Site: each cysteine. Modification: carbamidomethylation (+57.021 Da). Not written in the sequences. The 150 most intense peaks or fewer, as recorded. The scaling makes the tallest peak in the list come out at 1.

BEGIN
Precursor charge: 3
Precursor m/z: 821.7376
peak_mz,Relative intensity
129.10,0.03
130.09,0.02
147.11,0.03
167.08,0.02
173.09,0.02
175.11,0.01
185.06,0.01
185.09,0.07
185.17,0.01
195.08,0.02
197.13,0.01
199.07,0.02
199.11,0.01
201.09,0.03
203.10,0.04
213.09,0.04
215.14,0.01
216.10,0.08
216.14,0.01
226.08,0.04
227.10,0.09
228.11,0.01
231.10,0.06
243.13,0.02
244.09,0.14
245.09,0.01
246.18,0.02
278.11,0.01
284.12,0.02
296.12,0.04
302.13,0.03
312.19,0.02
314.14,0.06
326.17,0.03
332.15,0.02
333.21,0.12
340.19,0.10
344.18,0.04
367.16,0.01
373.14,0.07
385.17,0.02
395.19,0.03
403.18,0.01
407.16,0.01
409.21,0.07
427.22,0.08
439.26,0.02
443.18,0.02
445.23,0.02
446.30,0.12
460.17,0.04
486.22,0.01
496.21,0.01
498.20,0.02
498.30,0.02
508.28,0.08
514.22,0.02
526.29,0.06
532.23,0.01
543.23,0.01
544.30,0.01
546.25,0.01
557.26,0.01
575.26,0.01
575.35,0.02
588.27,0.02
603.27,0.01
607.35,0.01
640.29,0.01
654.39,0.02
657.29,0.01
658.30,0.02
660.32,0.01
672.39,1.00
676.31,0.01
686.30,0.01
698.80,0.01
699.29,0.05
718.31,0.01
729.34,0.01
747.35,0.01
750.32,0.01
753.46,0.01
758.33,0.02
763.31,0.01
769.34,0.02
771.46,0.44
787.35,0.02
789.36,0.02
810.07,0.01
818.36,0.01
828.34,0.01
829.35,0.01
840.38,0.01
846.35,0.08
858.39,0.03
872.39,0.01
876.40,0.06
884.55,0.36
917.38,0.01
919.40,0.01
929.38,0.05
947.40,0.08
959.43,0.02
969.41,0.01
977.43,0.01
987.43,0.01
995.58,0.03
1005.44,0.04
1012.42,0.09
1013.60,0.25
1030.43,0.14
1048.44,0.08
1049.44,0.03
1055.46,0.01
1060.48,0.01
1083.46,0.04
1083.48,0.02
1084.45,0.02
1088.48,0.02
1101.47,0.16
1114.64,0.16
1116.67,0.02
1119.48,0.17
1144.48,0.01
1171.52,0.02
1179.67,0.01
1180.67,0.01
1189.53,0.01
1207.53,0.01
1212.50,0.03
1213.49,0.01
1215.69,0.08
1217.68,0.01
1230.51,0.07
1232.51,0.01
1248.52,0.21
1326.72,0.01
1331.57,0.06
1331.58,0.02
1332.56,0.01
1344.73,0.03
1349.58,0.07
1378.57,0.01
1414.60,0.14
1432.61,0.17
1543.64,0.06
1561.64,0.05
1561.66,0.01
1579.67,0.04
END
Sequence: NEESKEETTAETTEIVPEISVK, almost certain, 98%
Modified residues: none
Formula: C103H171N25O44
Precursor error: -0.1 ppm
Matched intensity: 78%
Protein's organism: Trichoplusia ni
Neutral mass: 2462.191 Da
Order not fixed by the main ion series: N1-E2, P17-E18
Ions assigned: y6 = 672.39; y7 = 771.46; y8 = 884.55; y9 = 1013.60; b11 = 1248.52; b10 = 1119.48; b13-H2O = 1432.61; y10 = 1114.64; b10-H2O = 1101.47; b9-H2O = 1030.43; b2 = 244.09; y3 = 333.21; y4 = 446.30; int. PEI = 340.19; int. PE = 227.10; b8 = 947.40; b9 = 1048.44; y11 = 1215.69; b7 = 846.35; a2 = 216.10; int. PEIS = 427.22; int. TT-H2O = 185.09; b3 = 373.14; b11-H2O = 1230.51; b12 = 1349.58; b12-H2O = 1331.57; int. ET = 231.10; int. PEISV = 526.29; int. ETT-H2O = 314.14; b14-H2O = 1561.64; b8-H2O = 929.38; b6-H2O = 699.29; int. TEI = 344.18; b14 = 1579.67; b2-H2O = 226.08; int. TT = 203.10; b4 = 460.17; int. ET-H2O = 213.09; y1 = 147.11; int. AE = 201.09; int. VPE = 326.17; y9-H2O = 995.58; int. TAE = 302.13; y12 = 1344.73; y1-H2O = 129.10; int. ETT = 332.15; b5 = 588.27; y2 = 246.18; y6-H2O = 654.39; int. EI = 243.13; int. TAE-H2O = 284.12; int. TTEI = 445.23; y9-H2O 2+ = 498.30; int. TA = 173.09; int. EIVP = 439.26; y1-NH3 = 130.09; int. TT-CO = 175.11; b12-H2O 13C = 1332.56; int. PE-CO = 199.11; int. ETTA = 403.18; int. VP = 197.13; y7-H2O = 753.46; y4-NH3 2+ = 215.14; int. SK = 216.14; b7-H2O = 828.34; int. PE 13C = 228.11; b2 13C = 245.09; a8 = 919.40; a7 = 818.36; y12-H2O = 1326.72

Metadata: The study covers Spodoptera frugiperda and Trichoplusia ni. Sample conditions: strain: High Five; material: cells; extract: tryptic peptides, high pH reversed-phase prefractionated; method: MaxQuant Andromeda peak list, HCD FTMS. Proteolysis was carried out with trypsin. The peak lists were processed by MaxQuant, which moves fragments of known charge to their 1+ m/z.